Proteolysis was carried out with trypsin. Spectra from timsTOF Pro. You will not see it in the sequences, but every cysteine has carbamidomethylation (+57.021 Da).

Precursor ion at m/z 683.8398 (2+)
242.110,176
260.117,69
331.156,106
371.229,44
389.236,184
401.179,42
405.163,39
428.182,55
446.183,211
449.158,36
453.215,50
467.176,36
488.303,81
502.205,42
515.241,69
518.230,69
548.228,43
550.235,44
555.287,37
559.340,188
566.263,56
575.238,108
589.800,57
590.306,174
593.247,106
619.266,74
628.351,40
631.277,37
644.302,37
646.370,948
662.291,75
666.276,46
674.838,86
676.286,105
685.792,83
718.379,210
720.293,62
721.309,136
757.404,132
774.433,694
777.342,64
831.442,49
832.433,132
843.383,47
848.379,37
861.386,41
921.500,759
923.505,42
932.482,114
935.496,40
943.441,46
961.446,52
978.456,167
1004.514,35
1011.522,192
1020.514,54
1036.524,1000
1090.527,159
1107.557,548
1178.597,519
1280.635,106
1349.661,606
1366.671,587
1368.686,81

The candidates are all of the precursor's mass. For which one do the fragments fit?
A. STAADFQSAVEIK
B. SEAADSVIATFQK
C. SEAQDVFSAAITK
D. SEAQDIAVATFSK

A, sequence STAADFQSAVEIK. Matches among the b and y ions: 15 for A, 0 for B, 1 for C and 0 for D.

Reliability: 99%
Peak identities: 1036.524 (y(9)), 646.370 (y(6)), 921.500 (y(8)), 774.433 (y(7)), 1366.671 (parent), 1107.557 (y(10)), 1178.597 (y(11)), 446.183 (b(5)), 559.340 (y(5)), 389.236 (y(3)), 242.110 (b(3)-H2O), 978.456 (b(10)), 1090.527 (y(10)-NH3), 721.309 (b(7)), 757.404 (y(7)-NH3), 575.238 (b(6)-H2O), 331.156 (b(4)), 593.247 (b(6)), 674.838 (parent-H2O++), 488.303 (y(4)), 589.800 (y(11)++), 371.229 (y(3)-H2O)